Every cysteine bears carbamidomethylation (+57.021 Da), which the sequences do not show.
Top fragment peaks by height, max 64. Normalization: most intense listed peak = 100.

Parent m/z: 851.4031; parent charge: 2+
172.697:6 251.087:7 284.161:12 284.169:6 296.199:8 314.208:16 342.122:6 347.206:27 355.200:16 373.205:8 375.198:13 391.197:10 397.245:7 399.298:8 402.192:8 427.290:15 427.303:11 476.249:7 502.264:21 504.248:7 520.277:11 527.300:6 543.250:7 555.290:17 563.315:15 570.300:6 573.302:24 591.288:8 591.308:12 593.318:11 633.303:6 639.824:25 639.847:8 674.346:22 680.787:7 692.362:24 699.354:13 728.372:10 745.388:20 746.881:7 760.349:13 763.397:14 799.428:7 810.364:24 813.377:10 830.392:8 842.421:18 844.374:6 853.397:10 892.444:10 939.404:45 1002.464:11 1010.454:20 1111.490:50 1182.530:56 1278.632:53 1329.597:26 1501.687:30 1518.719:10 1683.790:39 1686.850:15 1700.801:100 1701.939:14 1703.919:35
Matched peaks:
- 810.364: y6
- 939.404: y7 +E
- 1010.454: y8 +A
- 1111.490: y9 +T
- 1182.530: y10 +A
- 1329.597: y11 +F
- 1501.687: y13 +TA
- 373.205: b4
- 520.277: b5 +F
- 591.308: b6 +A
- 692.362: b7 +T
- 763.397: b8 +A
- 892.444: b9 +E
- 284.161: b3-H2O
- 355.200: b4-H2O
- 502.264: b5-H2O
- 573.302: b6-H2O
- 674.346: b7-H2O
- 745.388: b8-H2O
- 563.315: a6
- 391.197: internal TAFA
First choice: TVTAFATAEEYDLDR 99%
Formula: C74H112N18O28
Calculated monoisotopic mass: 1700.7893 Da
Precursor error: +1.4 ppm
Matched intensity: 43%
Neutral mass: 1700.792 Da

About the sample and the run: The proteins had been digested by trypsin. The experiment used timsTOF Pro as its mass spectrometer.